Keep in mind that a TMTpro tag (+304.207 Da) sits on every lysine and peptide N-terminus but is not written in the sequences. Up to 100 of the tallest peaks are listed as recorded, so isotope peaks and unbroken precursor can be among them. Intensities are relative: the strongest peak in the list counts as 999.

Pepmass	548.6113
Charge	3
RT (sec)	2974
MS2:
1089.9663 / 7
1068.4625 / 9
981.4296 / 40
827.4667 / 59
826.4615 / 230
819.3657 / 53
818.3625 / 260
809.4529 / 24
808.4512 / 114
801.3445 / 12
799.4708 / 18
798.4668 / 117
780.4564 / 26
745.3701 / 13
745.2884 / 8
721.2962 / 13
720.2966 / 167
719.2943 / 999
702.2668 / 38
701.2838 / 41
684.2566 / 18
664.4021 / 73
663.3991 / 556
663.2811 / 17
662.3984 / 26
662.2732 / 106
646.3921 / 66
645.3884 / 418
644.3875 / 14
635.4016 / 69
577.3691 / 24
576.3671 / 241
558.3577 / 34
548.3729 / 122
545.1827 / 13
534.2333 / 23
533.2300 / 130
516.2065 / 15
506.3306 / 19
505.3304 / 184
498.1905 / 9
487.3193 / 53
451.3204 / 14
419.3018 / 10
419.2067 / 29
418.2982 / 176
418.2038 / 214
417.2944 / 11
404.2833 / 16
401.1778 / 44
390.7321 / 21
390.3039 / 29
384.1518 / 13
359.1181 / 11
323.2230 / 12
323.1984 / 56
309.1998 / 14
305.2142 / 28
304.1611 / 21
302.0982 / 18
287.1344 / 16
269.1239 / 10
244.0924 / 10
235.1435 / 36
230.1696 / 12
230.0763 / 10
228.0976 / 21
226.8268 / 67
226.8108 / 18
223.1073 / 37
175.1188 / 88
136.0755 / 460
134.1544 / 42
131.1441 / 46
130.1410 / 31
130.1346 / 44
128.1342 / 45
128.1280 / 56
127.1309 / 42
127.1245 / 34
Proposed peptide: LSASYVGEDNER
Match confidence: firm, 99%
PTMs: only the fixed ones | Formula: C63[13C]7H111N17[15N]2O26 | Mass error: -0.2 ppm | Backbone bonds with an ion: 11 of 11 | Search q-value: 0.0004 | Precursor neutral mass: 1642.812 Da | Order not fixed by the main ion series: none
Fragment assignments: 127.12 reporter | 127.13 reporter | 128.13 reporter | 128.13 reporter | 130.13 reporter | 130.14 reporter | 131.14 reporter | 134.15 reporter | 136.08 Y immonium | 175.12 y1 | 230.08 internal-DN | 244.09 internal-NE | 287.13 y2-NH3 | 302.10 internal-GED | 304.16 y2 | 305.21 intact tag | 359.12 internal-EDN | 390.30 a1 | 401.18 y3-NH3 | 418.20 y3 | 418.30 b1 | 419.21 y3 iso1 | 419.30 b1 iso1 | 487.32 b2-H2O | 505.33 b2 | 506.33 b2 iso1 | 516.21 y4-NH3 | 533.23 y4 | 534.23 y4 iso1 | 558.36 b3-H2O | 576.37 b3 | 577.37 b3 iso1 | 635.40 a4 | 645.39 b4-H2O | 646.39 b4-H2O iso1 | 662.27 y5 | 663.28 y5 iso1 | 663.40 b4 | 664.40 b4 iso1 | 701.28 y6-H2O | 702.27 y6-NH3 | 719.29 y6 | 720.30 y6 iso1 | 721.30 y6 iso2 | 798.47 a5 | 799.47 a5 iso1 | 808.45 b5-H2O | 809.45 b5-H2O iso1 | 818.36 y7 | 819.37 y7 iso1 | 826.46 b5 | 827.47 b5 iso1 | 981.43 y8 | 1068.46 y9

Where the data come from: Digestion: trypsin. The mass spectrometer was Orbitrap Fusion Lumos.